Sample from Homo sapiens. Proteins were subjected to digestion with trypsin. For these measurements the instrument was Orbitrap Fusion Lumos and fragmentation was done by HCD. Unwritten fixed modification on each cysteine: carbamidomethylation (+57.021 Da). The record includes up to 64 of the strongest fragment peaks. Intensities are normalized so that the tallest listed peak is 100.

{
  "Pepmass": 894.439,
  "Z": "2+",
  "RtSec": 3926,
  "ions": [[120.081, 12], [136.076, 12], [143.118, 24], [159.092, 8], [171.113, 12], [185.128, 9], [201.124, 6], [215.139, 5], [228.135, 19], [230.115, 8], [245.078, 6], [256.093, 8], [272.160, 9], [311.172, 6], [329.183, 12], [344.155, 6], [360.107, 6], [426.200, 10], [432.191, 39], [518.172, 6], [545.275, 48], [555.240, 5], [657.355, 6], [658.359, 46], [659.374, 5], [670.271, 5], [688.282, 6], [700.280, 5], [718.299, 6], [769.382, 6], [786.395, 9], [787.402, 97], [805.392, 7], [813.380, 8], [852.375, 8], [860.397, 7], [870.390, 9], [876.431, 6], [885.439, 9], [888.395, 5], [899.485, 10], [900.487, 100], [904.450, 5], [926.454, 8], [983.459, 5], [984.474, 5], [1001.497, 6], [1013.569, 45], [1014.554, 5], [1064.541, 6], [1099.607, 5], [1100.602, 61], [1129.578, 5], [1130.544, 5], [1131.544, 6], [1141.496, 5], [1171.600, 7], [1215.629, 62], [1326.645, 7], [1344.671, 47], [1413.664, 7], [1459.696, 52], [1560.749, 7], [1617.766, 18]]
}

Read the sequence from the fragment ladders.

Since the precursor at m/z 894.439 has charge 2+, its neutral mass is 1786.863 Da.

y ions read from the C-terminal end; the starting point is water plus a proton (19.018):
y1 185.128: +166.110 = R(+10.01)
y2 272.160: +87.032 = S
y3 432.191: +160.031 = C(+57.02)
y4 545.275: +113.084 = L/I
y5 658.359: +113.084 = L/I
y6 787.402: +129.043 = E
y7 900.487: +113.085 = L/I
y8 1013.569: +113.082 = L/I
y9 1100.602: +87.033 = S
y10 1215.629: +115.027 = D
y11 1344.671: +129.042 = E
y12 1459.696: +115.025 = D
y13 1560.749: +101.053 = T
y14 1617.766: +57.017 = G
Step from the final y ion to the whole peptide (MH+): 170.10 = a gap that could be A + V, or G + L/I

b ions: N-terminus first, starting mass one proton (1.007):
b2 171.113: +170.106 = a gap that could be A + V, or G + L/I
b3 228.135: +57.022 = G
b4 329.183: +101.048 = T
b 688.282: +359.099 = residues left unassigned
b 888.395: +200.113 = a gap that could be L/I + S, or T + V

So far the sequence reads [170.106]GTDEDSLLELLCSR(+10.01), with masses in place of the unread parts. Any L could be I.

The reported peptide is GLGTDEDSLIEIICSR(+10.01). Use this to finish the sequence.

170.106 = GL (calculated 170.106)
Calculated mass 1786.865 Da; observed 1786.863 Da.

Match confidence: 0.99
Matched peaks:
- y1, 185.13
- y2, 272.16
- y3, 432.19
- y4, 545.28
- y5, 658.36
- y6, 787.40
- y7, 900.49
- y8, 1013.57
- y9, 1100.60
- y10, 1215.63
- y11, 1344.67
- y12, 1459.70
- y13, 1560.75
- y14, 1617.77
- b2, 171.11
- b3, 228.14
- b4, 329.18
- b7, 688.28
- b9, 888.40
- b4-H2O, 311.17
- b5-H2O, 426.20
- b6-H2O, 555.24
- b7-H2O, 670.27
- b9-H2O, 870.39
- a2, 143.12
- a9, 860.40
- parent-H2O++, 885.44
- SL internal, 201.12
- DE internal, 245.08
- DED internal, 360.11